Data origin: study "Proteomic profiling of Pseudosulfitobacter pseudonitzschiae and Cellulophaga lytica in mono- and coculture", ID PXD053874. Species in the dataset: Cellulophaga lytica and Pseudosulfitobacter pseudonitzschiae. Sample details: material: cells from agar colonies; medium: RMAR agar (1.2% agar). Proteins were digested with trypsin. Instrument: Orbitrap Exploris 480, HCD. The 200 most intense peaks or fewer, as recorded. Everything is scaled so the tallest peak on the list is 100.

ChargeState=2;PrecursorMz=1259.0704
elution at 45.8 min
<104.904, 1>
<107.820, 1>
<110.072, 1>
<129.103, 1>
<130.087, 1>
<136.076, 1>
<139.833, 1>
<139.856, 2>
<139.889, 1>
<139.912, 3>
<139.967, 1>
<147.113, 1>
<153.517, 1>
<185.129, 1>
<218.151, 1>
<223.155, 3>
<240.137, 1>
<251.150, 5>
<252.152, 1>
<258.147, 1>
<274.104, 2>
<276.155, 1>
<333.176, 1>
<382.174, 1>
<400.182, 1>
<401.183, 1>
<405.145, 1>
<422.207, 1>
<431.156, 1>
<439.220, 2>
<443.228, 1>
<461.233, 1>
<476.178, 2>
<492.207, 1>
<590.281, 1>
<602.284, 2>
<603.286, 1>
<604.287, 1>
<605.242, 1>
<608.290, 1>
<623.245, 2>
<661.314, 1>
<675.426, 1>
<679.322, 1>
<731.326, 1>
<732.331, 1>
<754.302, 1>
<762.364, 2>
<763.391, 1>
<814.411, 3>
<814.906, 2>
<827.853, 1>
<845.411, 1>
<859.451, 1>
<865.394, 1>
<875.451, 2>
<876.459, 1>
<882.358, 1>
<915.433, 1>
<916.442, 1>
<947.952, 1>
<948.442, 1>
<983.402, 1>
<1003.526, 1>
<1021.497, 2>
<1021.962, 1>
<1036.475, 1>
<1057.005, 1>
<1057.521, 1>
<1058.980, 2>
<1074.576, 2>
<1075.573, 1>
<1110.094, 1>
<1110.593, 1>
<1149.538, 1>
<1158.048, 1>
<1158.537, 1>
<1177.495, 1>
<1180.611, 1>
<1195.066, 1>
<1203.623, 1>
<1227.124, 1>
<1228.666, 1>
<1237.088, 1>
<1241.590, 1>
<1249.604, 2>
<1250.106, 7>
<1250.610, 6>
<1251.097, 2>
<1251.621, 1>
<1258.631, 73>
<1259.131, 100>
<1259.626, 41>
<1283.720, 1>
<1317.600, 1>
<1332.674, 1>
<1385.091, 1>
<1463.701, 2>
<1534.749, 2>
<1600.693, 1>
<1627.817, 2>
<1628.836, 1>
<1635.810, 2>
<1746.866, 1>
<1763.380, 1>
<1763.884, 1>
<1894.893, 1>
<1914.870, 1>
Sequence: SDAMAFMQTAMEEAKLTAEQDAK (99%)
Molecular formula: C104H169N27O39S3
Monoisotopic mass: 2516.1233 Da
Matched intensity: 12%
Cleavages seen: 21 of 22
Protein: Ribonuclease Y (rny, F0RFB2)
Taxon: Cellulophaga lytica
Measured neutral mass: 2516.126 Da
Order not fixed by the main ion series: S1-D2
Interpreted peaks: 476.178 b5, 623.245 b6, 1021.497 y18^2, 1635.810 y15, 875.451 y8, 274.104 b3, 762.364 y7, 1074.576 y10, 1534.749 y14, 1463.701 y13, 1203.623 y11, 1332.674 y12, 754.302 b7, 218.151 y2, 661.314 y6, 590.281 y5, 947.952 y17^2, 1894.893 y17, 1003.526 y9, 1057.005 y19^2, 405.145 b4, 461.233 y4, 1158.048 y21^2, 147.113 y1, 129.103 y1-H2O, 333.176 y3, 882.358 b8, 605.242 b6-H2O, 876.459 y8 iso1, 983.402 b9, 1075.573 y10 iso1, 1149.538 y21-NH3^2, 1177.495 b22-NH3^2, 443.228 y4-H2O, 130.087 y1-NH3